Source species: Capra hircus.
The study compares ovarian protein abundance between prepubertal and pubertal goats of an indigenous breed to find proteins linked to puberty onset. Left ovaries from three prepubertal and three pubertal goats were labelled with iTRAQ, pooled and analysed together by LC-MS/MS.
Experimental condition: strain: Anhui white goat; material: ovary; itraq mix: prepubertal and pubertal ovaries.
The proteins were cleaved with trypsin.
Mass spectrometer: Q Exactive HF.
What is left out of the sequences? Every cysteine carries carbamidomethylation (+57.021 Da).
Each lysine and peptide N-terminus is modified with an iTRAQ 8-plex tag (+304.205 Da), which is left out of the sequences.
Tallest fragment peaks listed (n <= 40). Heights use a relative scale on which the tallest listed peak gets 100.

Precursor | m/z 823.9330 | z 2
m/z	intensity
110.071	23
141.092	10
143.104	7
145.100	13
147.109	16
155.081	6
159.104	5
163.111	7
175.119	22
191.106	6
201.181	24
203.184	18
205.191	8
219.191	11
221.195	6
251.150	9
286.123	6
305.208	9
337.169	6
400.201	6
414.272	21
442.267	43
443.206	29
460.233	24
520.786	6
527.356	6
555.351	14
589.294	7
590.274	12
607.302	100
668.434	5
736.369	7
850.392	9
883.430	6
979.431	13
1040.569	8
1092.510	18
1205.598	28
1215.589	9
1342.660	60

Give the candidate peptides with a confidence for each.
HLIEQDFPGMR (prob. 99%)

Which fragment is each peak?
* 175.119 = y1
* 460.233 = y4
* 607.302 = y5
* 850.392 = y7
* 979.431 = y8
* 1092.510 = y9
* 1205.598 = y10
* 442.267 = b1
* 555.351 = b2
* 668.434 = b3
* 1040.569 = b6
* 520.786 = b6++
* 443.206 = y4-NH3
* 590.274 = y5-NH3
* 414.272 = a1
* 527.356 = a2
* 155.081 = int. PG
* 286.123 = int. PGM
* 110.071 = Imm-H

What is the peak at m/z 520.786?
The ion observed at m/z 520.786 is b6++. It represents the first 6 residues (HLIEQD), charge 2+.

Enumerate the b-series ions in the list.
b1, b2, b3 and b6.

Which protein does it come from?
EH domain-containing protein 1 (A0A8C2RD19), residues 94 to 104; it is shared, with other genes numbering 1.

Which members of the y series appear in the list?
y1, y4, y5, y7, y8, y9 and y10.